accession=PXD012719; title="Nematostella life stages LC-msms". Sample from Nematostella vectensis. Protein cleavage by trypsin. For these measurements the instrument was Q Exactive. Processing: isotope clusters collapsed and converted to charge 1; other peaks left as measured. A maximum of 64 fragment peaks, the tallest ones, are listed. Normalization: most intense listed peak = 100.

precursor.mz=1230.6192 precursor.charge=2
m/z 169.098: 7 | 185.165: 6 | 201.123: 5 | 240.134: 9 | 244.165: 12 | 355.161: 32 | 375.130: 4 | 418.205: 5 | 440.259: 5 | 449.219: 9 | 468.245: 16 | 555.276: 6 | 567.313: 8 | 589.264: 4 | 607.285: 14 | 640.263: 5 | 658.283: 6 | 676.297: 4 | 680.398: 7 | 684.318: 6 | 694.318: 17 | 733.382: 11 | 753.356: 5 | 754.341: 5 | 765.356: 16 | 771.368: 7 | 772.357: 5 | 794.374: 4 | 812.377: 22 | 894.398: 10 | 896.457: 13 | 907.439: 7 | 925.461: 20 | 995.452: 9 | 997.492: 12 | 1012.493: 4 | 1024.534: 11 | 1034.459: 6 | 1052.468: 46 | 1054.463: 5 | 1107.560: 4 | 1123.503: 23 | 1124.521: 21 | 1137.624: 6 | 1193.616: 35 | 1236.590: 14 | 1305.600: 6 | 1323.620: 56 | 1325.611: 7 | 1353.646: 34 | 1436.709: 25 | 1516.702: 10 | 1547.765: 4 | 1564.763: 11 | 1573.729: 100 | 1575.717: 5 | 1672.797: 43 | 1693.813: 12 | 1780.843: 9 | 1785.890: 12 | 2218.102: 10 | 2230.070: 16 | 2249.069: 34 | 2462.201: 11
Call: VIPAADLSEQISLAGTEASGTGNMK (99%)
Modifications: none
Monoisotopic mass: 2459.2214 Da
Mass error: +1.0 ppm
Matched intensity: 45%
Cleavages seen: 15 of 24
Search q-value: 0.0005
Annotation: 169.098 = internal-PA | 185.165 = a2 | 201.123 = internal-LS | 240.134 = internal-PAA | 355.161 = internal-PAAD | 449.219 = y4 | 468.245 = internal-PAADL | 555.276 = internal-PAADLS | 567.313 = b6 | 607.285 = y6 | 680.398 = b7 | 694.318 = y7 | 765.356 = y8 | 894.398 = y9 | 995.452 = y10 | 1024.534 = b10 | 1034.459 = y11-18 | 1052.468 = y11 | 1123.503 = y12 | 1137.624 = b11 | 1236.590 = y13 | 1305.600 = y14-18 | 1323.620 = y14 | 1436.709 = y15 | 1564.763 = y16 | 1693.813 = y17 | 1780.843 = y18 | 2230.070 = y23-18